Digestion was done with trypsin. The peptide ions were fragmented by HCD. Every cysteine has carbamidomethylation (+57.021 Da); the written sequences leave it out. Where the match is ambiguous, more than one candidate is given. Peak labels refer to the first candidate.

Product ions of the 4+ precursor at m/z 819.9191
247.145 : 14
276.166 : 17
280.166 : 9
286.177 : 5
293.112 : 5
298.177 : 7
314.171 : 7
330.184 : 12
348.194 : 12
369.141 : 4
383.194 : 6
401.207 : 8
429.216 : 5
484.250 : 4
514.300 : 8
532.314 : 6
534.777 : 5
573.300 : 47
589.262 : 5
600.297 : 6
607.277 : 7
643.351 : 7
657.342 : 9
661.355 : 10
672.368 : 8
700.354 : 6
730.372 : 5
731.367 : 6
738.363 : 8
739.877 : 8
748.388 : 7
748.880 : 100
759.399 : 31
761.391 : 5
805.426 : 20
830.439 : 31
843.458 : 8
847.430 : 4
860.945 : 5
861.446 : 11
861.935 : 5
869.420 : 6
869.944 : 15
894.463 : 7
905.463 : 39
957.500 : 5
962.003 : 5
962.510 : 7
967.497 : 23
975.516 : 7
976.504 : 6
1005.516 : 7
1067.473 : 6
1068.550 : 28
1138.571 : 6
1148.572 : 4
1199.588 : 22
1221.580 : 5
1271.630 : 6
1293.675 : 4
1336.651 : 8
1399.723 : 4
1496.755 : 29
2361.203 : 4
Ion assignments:
  276.17 y2+ +TR
  573.30 y5+ +PAE
  672.37 y6+ +V
  759.40 y7+ +S
  830.44 y8+ +A
  967.50 y9+ +H
  484.25 y9++
  1068.55 y10+ +T
  534.78 y10++
  1199.59 y11+ +M
  600.30 y11++
  700.35 y13++ +SI
  1496.76 y14+ +P
  748.88 y14++
  805.43 y15++ +L
  869.94 y16++ +E
  905.46 y17++ +A
  962.00 y18++ +L
  1005.52 y19++ +S
  247.15 b2+ +VF
  348.19 b3+ +T
  532.31 b5+ +LA
  661.36 b6+ +E
  748.39 b7+ +S
  975.52 b10+ +LGG
  1138.57 b11+ +Y
  739.88 y14-H2O++
  860.95 y16-H2O++
  330.18 b3-H2O+
  514.30 b5-H2O+
  643.35 b6-H2O+
  730.37 b7-H2O+
  843.46 b8-H2O+
  957.50 b10-H2O+
  1336.65 b13-H2O+
  280.17 internal LPS-H2O
  286.18 internal TLA
  293.11 internal YE
  298.18 internal LPS
  314.17 internal LAE
  429.22 internal PSIM
  962.51 y18++ iso1
Call: VFTLAESLGGYESLAELPSIMTHASVPAETR
How sure: confident, 99%
Alternatives: -
PTMs: none | Precursor mass error: +2.7 ppm | Measured neutral mass: 3275.647 Da | Order not fixed by the main ion series: V1-F2, L4-A5, L8-G10, S19-I20, P27-E29, T30-R31